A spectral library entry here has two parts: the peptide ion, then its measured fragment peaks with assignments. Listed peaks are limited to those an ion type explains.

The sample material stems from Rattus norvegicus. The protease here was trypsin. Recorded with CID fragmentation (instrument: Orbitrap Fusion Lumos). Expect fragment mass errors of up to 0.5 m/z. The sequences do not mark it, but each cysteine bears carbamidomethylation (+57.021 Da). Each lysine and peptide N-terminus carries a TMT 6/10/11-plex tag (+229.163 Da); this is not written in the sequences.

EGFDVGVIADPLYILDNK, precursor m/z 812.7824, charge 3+
mass:376.3 | i:7 | label:y1+
mass:473.3 | i:4 | label:y2-NH3+
mass:490.3 | i:19 | label:y2+
mass:491.2 | i:5 | label:y2+ M+1
mass:523.8 | i:20 | label:b8++
mass:559.5 | i:11 | label:b9++
mass:587.3 | i:4 | label:y3-H2O+
mass:588.3 | i:11 | label:y3-NH3+
mass:602.9 | i:29 | label:y8++
mass:605.3 | i:44 | label:y3+
mass:606.3 | i:9 | label:y3+ M+1
mass:665.5 | i:28 | label:b11++
mass:700.3 | i:4 | label:y4-H2O+
mass:701.4 | i:7 | label:y4-NH3+
mass:712.9 | i:4 | label:b12-H2O++
mass:718.4 | i:36 | label:y4+
mass:719.4 | i:9 | label:y4+ M+1
mass:722.1 | i:34 | label:b12++
mass:777.5 | i:4 | label:b5+
mass:803.6 | i:41 | label:b13++
mass:831.5 | i:23 | label:y5+
mass:832.5 | i:8 | label:y5+ M+1
mass:834.4 | i:7 | label:b6+
mass:860.2 | i:100 | label:b14++
mass:916.8 | i:38 | label:b15++
mass:933.5 | i:40 | label:b7+
mass:934.5 | i:14 | label:b7+ M+1
mass:994.6 | i:10 | label:y6+
mass:995.5 | i:4 | label:y6+ M+1
mass:1031.2 | i:10 | label:b17++
mass:1046.6 | i:12 | label:b8+
mass:1047.6 | i:6 | label:b8+ M+1
mass:1117.6 | i:14 | label:b9+
mass:1118.6 | i:8 | label:b9+ M+1
mass:1187.7 | i:4 | label:y8-NH3+
mass:1204.7 | i:12 | label:y8+
mass:1205.8 | i:6 | label:y8+ M+1
mass:1232.7 | i:40 | label:b10+
mass:1233.6 | i:18 | label:b10+ M+1
mass:1302.7 | i:5 | label:y9-NH3+
mass:1319.7 | i:5 | label:y9+
mass:1442.9 | i:5 | label:b12+
mass:1443.9 | i:5 | label:b12+ M+1
Match confidence: 0.99

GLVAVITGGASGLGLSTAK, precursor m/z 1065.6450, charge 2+
mass:372.3 | i:10 | label:a2+
mass:376.3 | i:12 | label:y1+
mass:400.3 | i:19 | label:b2+
mass:447.4 | i:8 | label:y2+
mass:471.3 | i:7 | label:a3+
mass:499.4 | i:40 | label:b3+
mass:548.3 | i:9 | label:y3+
mass:570.3 | i:58 | label:b4+
mass:635.4 | i:18 | label:y4+
mass:641.4 | i:7 | label:a5+
mass:669.4 | i:83 | label:b5+
mass:748.4 | i:9 | label:y5+
mass:782.5 | i:72 | label:b6+
mass:805.5 | i:42 | label:y6+
mass:883.5 | i:42 | label:b7+
mass:918.6 | i:13 | label:y7+
mass:922.6 | i:11 | label:b8-H2O+
mass:940.5 | i:17 | label:b8+
mass:975.5 | i:33 | label:y8+
mass:997.6 | i:33 | label:b9+
mass:1044.7 | i:24 | label:y9-H2O+
mass:1050.6 | i:8 | label:b10-H2O+
mass:1056.7 | i:15 | label:prec-H2O++
mass:1068.6 | i:7 | label:b10+
mass:1133.7 | i:17 | label:y10+
mass:1155.7 | i:24 | label:b11+
mass:1190.7 | i:31 | label:y11+
mass:1194.7 | i:12 | label:b12-H2O+
mass:1212.7 | i:7 | label:b12+
mass:1247.8 | i:68 | label:y12+
mass:1248.8 | i:6 | label:y12+ M+1
mass:1325.8 | i:25 | label:b13+
mass:1330.8 | i:6 | label:y13-H2O+
mass:1348.8 | i:100 | label:y13+
mass:1349.8 | i:10 | label:y13+ M+1
mass:1461.9 | i:84 | label:y14+
mass:1495.9 | i:18 | label:b15+
mass:1561.0 | i:26 | label:y15+
mass:1583.0 | i:11 | label:b16+
mass:1631.9 | i:29 | label:y16+
mass:1632.8 | i:7 | label:y16+ M+1
mass:1731.1 | i:11 | label:y17+
mass:1737.0 | i:7 | label:b18-H2O+
Match confidence: 0.99

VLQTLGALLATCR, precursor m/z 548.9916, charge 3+
mass:335.2 | i:13 | label:y2+
mass:421.4 | i:10 | label:b6++
mass:436.2 | i:35 | label:y3+
mass:437.2 | i:4 | label:y3+ M+1
mass:456.9 | i:32 | label:b7++
mass:489.2 | i:15 | label:y4-H2O+
mass:507.1 | i:54 | label:y4+
mass:508.2 | i:7 | label:y4+ M+1
mass:513.4 | i:100 | label:b8++
mass:570.0 | i:77 | label:b9++
mass:602.3 | i:10 | label:y11++ or y5-H2O+
mass:605.5 | i:60 | label:b10++
mass:620.3 | i:23 | label:y5+
mass:621.3 | i:6 | label:y5+ M+1
mass:656.0 | i:26 | label:b11++
mass:671.3 | i:4 | label:b4+
mass:733.4 | i:5 | label:y6+
mass:861.4 | i:4 | label:y8+
mass:912.5 | i:12 | label:b7+
mass:913.5 | i:3 | label:b7+ M+1
mass:1025.6 | i:3 | label:b8+
Match confidence: 0.99